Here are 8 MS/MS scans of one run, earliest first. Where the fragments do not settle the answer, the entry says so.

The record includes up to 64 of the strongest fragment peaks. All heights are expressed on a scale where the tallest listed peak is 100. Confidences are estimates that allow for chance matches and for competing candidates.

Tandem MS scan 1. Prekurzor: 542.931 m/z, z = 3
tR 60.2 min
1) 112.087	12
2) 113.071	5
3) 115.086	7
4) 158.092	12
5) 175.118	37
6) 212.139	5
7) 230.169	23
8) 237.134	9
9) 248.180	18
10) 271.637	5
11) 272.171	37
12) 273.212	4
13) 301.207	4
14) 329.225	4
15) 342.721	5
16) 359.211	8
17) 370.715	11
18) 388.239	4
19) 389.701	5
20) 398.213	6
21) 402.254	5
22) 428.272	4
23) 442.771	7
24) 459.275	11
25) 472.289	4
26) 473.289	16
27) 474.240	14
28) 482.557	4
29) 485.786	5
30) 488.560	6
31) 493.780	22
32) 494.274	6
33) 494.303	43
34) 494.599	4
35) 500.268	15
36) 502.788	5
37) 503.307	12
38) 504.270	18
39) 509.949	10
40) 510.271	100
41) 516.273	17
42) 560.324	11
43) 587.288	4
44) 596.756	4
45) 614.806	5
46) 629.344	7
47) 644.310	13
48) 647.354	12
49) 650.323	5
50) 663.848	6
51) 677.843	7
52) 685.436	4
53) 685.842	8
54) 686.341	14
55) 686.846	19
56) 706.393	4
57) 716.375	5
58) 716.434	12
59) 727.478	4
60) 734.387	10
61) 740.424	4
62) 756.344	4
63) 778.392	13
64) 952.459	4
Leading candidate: [TMT6plex]-ASATSSPRPGSGS[Phospho]R
Posterior probability: 75%
Alternative assignments: [TMT6plex]-ASATSSPRPGS[Phospho]GSR, probability 25%
Too few site-determining ions to place the modification firmly.
Taxon: Chlamydomonas reinhardtii
Labelled peaks, taking the likeliest candidate: imm. R-NH3 = 112.09; y1-NH3+ = 158.09; y1+ = 175.12; cleaved tag = 230.17; y6-H3PO4++ = 271.64; a1+ = 273.21; b1+ = 301.21; b2+ = 388.24; y8-H3PO4++ = 398.21; b3+ = 459.28; b8++ = 494.27; prec-H3PO4+++ = 510.27; b4+ = 560.32; y13-H3PO4++ = 614.81; b5-H2O+ = 629.34; b5+ = 647.35; b13-H3PO4++ = 677.84; a6+ = 706.39; b6-H2O+ = 716.38; b6+ = 734.39

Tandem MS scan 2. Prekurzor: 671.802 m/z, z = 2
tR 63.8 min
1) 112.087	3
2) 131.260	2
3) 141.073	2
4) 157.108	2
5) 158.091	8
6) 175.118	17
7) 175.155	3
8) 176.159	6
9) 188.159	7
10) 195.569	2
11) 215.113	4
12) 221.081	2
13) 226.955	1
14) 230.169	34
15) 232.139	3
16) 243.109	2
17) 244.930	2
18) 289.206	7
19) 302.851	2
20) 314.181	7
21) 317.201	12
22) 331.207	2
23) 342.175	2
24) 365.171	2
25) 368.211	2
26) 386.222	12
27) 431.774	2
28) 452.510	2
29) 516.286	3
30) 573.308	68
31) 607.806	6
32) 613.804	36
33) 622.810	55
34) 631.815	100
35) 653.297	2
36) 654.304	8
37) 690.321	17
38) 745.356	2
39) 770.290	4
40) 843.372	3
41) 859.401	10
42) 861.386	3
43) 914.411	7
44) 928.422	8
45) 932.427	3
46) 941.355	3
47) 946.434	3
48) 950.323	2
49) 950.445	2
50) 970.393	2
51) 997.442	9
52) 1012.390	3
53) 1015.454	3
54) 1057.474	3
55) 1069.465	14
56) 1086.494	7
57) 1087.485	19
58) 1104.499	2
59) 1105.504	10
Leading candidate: [TMT6plex]-SS[Phospho]GGGDGGGAVGR
Posterior probability: 90%
Alternative assignments: [TMT6plex]-S[Phospho]SGGGDGGGAVGR, probability 5%
Too few site-determining ions to place the modification firmly.
Backbone bonds with an ion: 9 of 12
Residues whose order the peaks leave open: G5-D6
Labelled peaks, taking the likeliest candidate: imm. R-NH3 = 112.09; y1-H2O+ = 157.11; y1-NH3+ = 158.09; y1+ = 175.12; y2-NH3+ = 215.11; cleaved tag = 230.17; y2+ = 232.14; internal GGGA = 243.11; a1+ = 289.21; y3-NH3+ = 314.18; b1+ = 317.20; y3+ = 331.21; b2-H3PO4+ = 386.22; y6+ = 516.29; y7+ = 573.31; prec-H3PO4++ = 622.81; y9+ = 745.36; b6+ = 770.29; b9-H3PO4+ = 843.37; y11+ = 859.40; b10-H3PO4+ = 914.41; y12-H3PO4+ = 928.42; b9+ = 941.36; b10+ = 1012.39

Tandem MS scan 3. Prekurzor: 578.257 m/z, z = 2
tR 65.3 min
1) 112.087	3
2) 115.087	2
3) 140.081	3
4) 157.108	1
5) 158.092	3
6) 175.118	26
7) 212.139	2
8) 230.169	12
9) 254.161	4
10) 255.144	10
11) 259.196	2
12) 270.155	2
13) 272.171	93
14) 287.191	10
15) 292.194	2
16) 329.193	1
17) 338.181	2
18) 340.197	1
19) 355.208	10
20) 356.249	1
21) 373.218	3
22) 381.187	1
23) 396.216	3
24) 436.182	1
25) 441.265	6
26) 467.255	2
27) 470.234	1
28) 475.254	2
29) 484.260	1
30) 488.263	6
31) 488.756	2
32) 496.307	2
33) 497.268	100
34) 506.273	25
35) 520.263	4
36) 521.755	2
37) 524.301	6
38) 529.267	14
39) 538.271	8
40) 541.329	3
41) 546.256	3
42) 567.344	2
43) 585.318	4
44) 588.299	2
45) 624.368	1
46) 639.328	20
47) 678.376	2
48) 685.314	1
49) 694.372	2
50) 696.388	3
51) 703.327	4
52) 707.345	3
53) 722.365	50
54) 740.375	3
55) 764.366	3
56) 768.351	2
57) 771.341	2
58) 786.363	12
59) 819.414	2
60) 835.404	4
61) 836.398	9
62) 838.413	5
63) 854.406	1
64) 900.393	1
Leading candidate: [TMT6plex]-GPGM[Oxidation]DT[Phospho]PR
Posterior probability: 99%
Backbone bonds with an ion: 6 of 7
Residues whose order the peaks leave open: P2-G3
Labelled peaks: imm. R-NH3 = 112.09; y1-H2O+ = 157.11; y1-NH3+ = 158.09; y1+ = 175.12; cleaved tag = 230.17; y2-H2O+ = 254.16; y2-NH3+ = 255.14; a1+ = 259.20; y2+ = 272.17; b1+ = 287.19; y3-H3PO4+ = 355.21; a2+ = 356.25; b3+ = 441.27; y4-H3PO4+ = 470.23; b4-CH4SO+ = 524.30; prec-H3PO4++ = 529.27; prec-CH4SO++ = 546.26; b4+ = 588.30; b5-CH4SO+ = 639.33; b5-H2O+ = 685.31; b5+ = 703.33; y7-H3PO4+ = 771.34; b6-H3PO4+ = 786.36

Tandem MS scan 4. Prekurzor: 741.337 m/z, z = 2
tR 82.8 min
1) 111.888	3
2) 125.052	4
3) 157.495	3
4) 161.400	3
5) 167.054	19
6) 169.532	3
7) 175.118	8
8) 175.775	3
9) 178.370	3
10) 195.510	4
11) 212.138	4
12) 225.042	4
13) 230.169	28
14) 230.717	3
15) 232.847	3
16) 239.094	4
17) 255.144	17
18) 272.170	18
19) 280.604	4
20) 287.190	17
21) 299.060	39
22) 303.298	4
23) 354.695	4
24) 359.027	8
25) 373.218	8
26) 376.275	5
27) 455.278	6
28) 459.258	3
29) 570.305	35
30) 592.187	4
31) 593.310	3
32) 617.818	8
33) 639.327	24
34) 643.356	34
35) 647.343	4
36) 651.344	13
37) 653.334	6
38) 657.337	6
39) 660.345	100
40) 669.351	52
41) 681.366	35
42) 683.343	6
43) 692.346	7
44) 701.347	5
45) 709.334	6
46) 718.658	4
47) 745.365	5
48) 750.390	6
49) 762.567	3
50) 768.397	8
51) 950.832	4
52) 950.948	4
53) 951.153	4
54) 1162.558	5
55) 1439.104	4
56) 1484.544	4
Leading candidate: [TMT6plex]-GPADS[Phospho]PM[Oxidation]QTPR
Posterior probability: 98%
Backbone bonds with an ion: 7 of 10
Taxon: Chlamydomonas reinhardtii
Residues whose order the peaks leave open: P2-A3, P6-Q8
Labelled peaks: y1+ = 175.12; cleaved tag = 230.17; y2-NH3+ = 255.14; y2+ = 272.17; b1+ = 287.19; y3+ = 373.22; b3+ = 455.28; b4+ = 570.31; b5-H3PO4+ = 639.33; y6-CH4SO+ = 681.37; prec-H3PO4++ = 692.35; prec-CH4SO++ = 709.33; y6+ = 745.37

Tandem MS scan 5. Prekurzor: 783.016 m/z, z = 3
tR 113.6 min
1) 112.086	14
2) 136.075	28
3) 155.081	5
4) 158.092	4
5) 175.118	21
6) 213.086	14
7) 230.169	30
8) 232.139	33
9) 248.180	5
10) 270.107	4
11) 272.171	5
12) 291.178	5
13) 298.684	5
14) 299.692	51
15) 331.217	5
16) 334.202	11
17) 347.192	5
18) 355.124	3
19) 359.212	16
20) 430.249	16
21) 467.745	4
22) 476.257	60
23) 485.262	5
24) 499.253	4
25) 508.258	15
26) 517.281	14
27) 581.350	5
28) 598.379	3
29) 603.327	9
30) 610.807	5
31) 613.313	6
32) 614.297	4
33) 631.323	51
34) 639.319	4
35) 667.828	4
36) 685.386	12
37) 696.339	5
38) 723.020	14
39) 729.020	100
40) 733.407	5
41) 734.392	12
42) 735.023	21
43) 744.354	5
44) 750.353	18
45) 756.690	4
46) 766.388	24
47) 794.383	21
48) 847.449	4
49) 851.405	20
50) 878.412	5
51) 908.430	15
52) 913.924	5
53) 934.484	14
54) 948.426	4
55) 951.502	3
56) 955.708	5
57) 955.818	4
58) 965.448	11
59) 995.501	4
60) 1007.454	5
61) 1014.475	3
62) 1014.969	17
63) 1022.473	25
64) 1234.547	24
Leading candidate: [TMT6plex]-EASNYGGGGPDSGGM[Oxidation]S[Phospho]PLRGR
Posterior probability: 98%
Backbone bonds with an ion: 13 of 20
Taxon: Chlamydomonas reinhardtii
Residues whose order the peaks leave open: P10-D11, S12-S16, P17-R19
Labelled peaks: imm. R-NH3 = 112.09; imm. Y = 136.08; internal GP = 155.08; y1-NH3+ = 158.09; y1+ = 175.12; internal PD = 213.09; cleaved tag = 230.17; y2+ = 232.14; internal GPD = 270.11; y5-NH3++ = 291.18; y5++ = 299.69; a1+ = 331.22; y6-H3PO4++ = 334.20; b1+ = 359.21; b2+ = 430.25; y10-H3PO4++ = 508.26; b3+ = 517.28; y5-NH3+ = 581.35; y5+ = 598.38; a4+ = 603.33; b4-H2O+ = 613.31; b4-NH3+ = 614.30; b4+ = 631.32; prec-H3PO4+++ = 750.35; a5+ = 766.39; b5+ = 794.38; b6+ = 851.41; b7+ = 908.43; b8-NH3+ = 948.43; b8+ = 965.45; b9+ = 1022.47; b11+ = 1234.55

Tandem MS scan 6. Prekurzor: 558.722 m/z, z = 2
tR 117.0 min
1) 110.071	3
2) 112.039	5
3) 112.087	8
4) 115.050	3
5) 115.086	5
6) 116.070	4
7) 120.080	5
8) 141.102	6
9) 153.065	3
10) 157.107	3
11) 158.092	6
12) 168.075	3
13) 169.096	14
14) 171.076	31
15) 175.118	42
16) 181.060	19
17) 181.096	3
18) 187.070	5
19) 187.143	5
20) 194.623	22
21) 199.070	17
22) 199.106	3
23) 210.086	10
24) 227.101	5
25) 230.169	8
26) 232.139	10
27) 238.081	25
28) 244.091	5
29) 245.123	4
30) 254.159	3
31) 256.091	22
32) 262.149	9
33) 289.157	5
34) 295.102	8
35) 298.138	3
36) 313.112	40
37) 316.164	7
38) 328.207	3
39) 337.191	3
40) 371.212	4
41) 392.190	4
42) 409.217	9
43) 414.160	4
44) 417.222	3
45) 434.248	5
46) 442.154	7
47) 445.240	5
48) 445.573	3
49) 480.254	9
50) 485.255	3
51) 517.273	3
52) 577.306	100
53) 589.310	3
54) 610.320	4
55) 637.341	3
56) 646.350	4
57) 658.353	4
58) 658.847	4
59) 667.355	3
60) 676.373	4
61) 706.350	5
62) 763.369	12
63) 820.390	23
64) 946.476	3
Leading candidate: [Acetyl]-SS[Phospho]GGEPAFSR
Posterior probability: 55%
Alternative assignments: [Acetyl]-S[Phospho]SGGEPAFSR, probability 45%
Too few site-determining ions to place the modification firmly.
Taxon: Chlamydomonas reinhardtii
Labelled peaks, taking the likeliest candidate: imm. R-NH3 = 112.09; internal GG = 115.05; imm. F = 120.08; internal PA-CO = 141.10; y1-H2O+ = 157.11; y1-NH3+ = 158.09; internal PA = 169.10; y1+ = 175.12; internal GE = 187.07; b2-H3PO4+ = 199.07; internal EP-CO = 199.11; internal EP = 227.10; internal GGE = 244.09; y2-NH3+ = 245.12; b3-H3PO4+ = 256.09; y2+ = 262.15; y5++ = 289.16; internal EPA = 298.14; b4-H3PO4+ = 313.11; internal PAF = 316.16; y3-NH3+ = 392.19; y3+ = 409.22; b5-H3PO4+ = 442.15; y4+ = 480.25; y5+ = 577.31; y6+ = 706.35; y7+ = 763.37; y8+ = 820.39

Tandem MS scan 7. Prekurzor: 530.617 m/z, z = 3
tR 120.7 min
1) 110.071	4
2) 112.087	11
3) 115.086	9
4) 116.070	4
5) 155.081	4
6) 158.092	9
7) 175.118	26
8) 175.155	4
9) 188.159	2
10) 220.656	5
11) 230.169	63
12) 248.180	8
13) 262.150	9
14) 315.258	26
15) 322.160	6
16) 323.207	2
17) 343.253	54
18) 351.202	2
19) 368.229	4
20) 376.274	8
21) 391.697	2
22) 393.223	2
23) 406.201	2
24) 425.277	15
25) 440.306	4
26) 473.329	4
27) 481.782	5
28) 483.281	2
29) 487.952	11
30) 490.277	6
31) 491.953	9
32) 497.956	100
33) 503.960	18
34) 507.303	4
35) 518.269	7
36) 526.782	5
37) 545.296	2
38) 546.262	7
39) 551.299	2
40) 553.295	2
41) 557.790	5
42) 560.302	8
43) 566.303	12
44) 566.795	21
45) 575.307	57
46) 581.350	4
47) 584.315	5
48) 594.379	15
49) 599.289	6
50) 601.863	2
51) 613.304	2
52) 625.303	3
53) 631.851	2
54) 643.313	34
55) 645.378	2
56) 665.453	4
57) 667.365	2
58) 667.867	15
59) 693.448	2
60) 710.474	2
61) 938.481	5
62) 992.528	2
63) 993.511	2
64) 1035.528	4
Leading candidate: [TMT6plex]-LPPGVRPGT[Phospho]GSSR
Posterior probability: 55%
Alternative assignments: [TMT6plex]-LPPGVRPGTGS[Phospho]SR, probability 40%
Too few site-determining ions to place the modification firmly.
Taxon: Chlamydomonas reinhardtii
Labelled peaks, taking the likeliest candidate: imm. R-NH3 = 112.09; internal PG = 155.08; y1-NH3+ = 158.09; y1+ = 175.12; cleaved tag = 230.17; y2+ = 262.15; a1+ = 315.26; y7-H3PO4++ = 322.16; b1+ = 343.25; internal PPGV = 351.20; y4+ = 406.20; b6++ = 425.28; b2+ = 440.31; prec-H3PO4+++ = 497.96; internal PPGVR = 507.30; y11-H3PO4++ = 526.78; y6-H3PO4+ = 546.26; y12-H3PO4++ = 575.31; b4+ = 594.38; y7-H3PO4+ = 643.31; a5+ = 665.45; b5+ = 693.45

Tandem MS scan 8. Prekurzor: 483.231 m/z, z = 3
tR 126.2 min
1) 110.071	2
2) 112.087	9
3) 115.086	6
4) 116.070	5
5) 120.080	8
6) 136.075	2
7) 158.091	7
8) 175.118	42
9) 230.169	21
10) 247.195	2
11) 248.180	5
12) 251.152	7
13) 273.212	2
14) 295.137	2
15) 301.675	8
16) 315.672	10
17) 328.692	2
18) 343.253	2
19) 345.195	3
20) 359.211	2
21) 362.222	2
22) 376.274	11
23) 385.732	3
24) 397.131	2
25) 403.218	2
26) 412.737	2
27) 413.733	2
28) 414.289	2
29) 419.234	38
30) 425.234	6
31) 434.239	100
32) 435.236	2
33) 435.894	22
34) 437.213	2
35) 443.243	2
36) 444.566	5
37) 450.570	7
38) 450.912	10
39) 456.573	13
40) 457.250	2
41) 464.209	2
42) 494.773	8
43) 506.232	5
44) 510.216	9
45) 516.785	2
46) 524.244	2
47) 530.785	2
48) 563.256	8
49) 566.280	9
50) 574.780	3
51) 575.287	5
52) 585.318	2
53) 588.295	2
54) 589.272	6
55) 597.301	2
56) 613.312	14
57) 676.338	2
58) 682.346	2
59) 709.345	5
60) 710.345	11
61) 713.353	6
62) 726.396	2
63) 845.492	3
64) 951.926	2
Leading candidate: [TMT6plex]-DRELT[Phospho]SFDR
Posterior probability: 98%
Backbone bonds with an ion: 6 of 8
Taxon: Chlamydomonas reinhardtii
Residues whose order the peaks leave open: L4-T5, F7-D8
Labelled peaks: imm. R-NH3 = 112.09; imm. F = 120.08; y1-NH3+ = 158.09; y1+ = 175.12; cleaved tag = 230.17; b2++ = 251.15; b3++ = 315.67; b1+ = 345.20; b5-H3PO4++ = 413.73; y3+ = 437.21; prec-H3PO4+++ = 450.57; b6-H3PO4++ = 457.25; b6++ = 506.23; y4+ = 524.24; b7-H3PO4++ = 530.79; b8-H3PO4++ = 588.30; b3-NH3+ = 613.31; b4-NH3+ = 726.40

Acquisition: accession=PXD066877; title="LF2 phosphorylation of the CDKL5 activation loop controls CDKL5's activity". This sample is of Chlamydomonas reinhardtii origin. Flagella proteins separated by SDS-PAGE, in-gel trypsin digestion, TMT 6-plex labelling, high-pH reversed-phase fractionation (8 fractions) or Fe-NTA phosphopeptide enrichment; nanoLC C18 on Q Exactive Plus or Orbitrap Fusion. Sample conditions: method: TMT 6-plex, Q Exactive Plus. The digesting enzyme was trypsin. Acquired with HCD fragmentation.